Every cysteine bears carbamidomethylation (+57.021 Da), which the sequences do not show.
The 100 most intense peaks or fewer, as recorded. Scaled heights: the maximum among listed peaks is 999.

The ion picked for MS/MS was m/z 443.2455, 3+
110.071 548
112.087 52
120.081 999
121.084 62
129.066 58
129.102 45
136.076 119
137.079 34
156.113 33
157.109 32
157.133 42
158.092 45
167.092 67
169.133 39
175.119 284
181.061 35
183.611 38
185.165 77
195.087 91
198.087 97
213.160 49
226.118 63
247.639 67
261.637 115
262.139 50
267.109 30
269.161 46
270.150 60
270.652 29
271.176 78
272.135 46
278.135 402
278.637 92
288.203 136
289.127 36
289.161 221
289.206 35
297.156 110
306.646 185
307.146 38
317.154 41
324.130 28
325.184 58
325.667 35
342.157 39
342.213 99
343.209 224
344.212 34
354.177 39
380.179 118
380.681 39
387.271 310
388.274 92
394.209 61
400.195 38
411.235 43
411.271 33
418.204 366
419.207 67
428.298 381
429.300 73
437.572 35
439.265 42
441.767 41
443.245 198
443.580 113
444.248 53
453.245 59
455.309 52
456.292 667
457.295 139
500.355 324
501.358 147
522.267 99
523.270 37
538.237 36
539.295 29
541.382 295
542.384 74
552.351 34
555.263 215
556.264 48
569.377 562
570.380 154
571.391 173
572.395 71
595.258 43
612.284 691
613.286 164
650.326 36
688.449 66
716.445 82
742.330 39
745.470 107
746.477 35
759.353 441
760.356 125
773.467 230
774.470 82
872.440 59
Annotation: b2-NH3^2+ = 120.081; y5 = 612.284; b4 = 456.292; b5 = 569.377; immonium H = 110.071; y6 = 759.353; y4^2+ = 278.135; a4 = 428.298; y3 = 418.204; a5 = 541.382; y1 = 175.119; b7 = 773.467; b3 = 343.209; y2 = 289.161; y4 = 555.263; prec^3+ = 443.245; y5^2+ = 306.646; y5 M+1 = 613.286; b5 M+1 = 570.380; b4 M+1 = 457.295; y6 M+1 = 760.356; y6^2+ = 380.179; prec^3+ M+1 = 443.580; a7 = 745.470; y4^2+ M+1 = 278.637; internal-GH = 195.087; b6 = 716.445; b7 M+1 = 774.470; a5 M+1 = 542.384; a4 M+1 = 429.300; y3 M+1 = 419.207; internal-GH-CO = 167.092; a6 = 688.449; y7 = 872.440; immonium R-NH3 = 112.087; y4 M+1 = 556.264; y2-NH3 = 272.135; y1-NH3 = 158.092; y5-NH3 = 595.258; b4-NH3 = 439.265; internal-FGH = 342.157; y6-NH3 = 742.330; y6^2+ M+1 = 380.681; y5^2+ M+1 = 307.146; y3-H2O = 400.195; y4-NH3 = 538.237; a7 M+1 = 746.477; prec-NH3^3+ = 437.572; b5-NH3 = 552.351; b3 M+1 = 344.212; y1-H2O = 157.109; internal-HE = 267.109; internal-GHE = 324.130
Best hit: RVSILFGHENR, 99%
Calculated mass: 1326.7157 Da
Mass error: -0.7 ppm
Backbone bonds with an ion: 8 of 10
Protein match: Guanine nucleotide-binding protein subunit beta-5 (GNB5, A0A3S5ZPL0)
Precursor neutral mass: 1326.715 Da
Termini: one end was not made by the enzyme

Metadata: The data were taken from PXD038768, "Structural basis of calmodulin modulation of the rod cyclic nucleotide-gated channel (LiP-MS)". Species: Bos taurus. Sample details: material: rod outer segment membranes. Digestion was done with trypsin. Instrument and fragmentation method: Orbitrap Exploris 480, HCD.